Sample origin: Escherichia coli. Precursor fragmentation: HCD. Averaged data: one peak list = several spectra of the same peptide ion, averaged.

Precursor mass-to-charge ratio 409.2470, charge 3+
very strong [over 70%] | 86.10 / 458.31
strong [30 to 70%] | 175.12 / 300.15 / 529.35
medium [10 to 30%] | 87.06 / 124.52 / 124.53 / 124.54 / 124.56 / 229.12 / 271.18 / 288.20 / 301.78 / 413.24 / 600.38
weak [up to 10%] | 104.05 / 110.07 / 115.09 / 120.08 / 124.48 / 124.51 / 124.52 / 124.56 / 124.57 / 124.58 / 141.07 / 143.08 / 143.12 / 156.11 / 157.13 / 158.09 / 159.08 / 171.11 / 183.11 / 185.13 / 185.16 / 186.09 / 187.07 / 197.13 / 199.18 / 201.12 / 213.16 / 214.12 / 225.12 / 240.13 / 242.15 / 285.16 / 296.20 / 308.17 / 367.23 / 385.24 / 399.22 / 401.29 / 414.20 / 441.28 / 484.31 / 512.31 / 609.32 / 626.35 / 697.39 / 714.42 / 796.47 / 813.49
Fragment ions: y1 at 175.12, y2 at 288.20, y3 at 401.29, y4 at 458.31, y5 at 529.35, y6 at 600.38, y7 at 714.42, y8 at 813.49, b2 at 229.12, b3 at 300.15, b4 at 413.24, b5 at 512.31, b6 at 626.35, b7 at 697.39, y1-NH3 at 158.09, y2-NH3 at 271.18, y4-NH3 at 441.28, y8-NH3 at 796.47, b6-NH3 at 609.32, a2 at 201.12, a4 at 385.24, a5 at 484.31, internal-AA-CO at 115.09, internal-AA at 143.08, internal-GI-CO at 143.12, internal-AL-CO at 157.13, internal-DA-CO at 159.08, internal-GI at 171.11, internal-AL at 185.13, internal-LV-CO at 185.16, internal-NA at 186.09, internal-DA at 187.07, internal-LV at 213.16, internal-VN at 214.12, internal-AGI at 242.15, internal-VNA at 285.16, internal-DALV at 399.22, imm(L/I) at 86.10, imm(N) at 87.06
Top hit: LDALVNAAGILR
Confidence: almost certain, 99%
Formula: C54H96N16O16
Monoisotopic mass: 1224.7190 Da
Bond coverage: 10 of 11
From protein: 2,3-dihydro-2,3-dihydroxybenzoate dehydrogenase (entA, P15047)
Taxon: Escherichia coli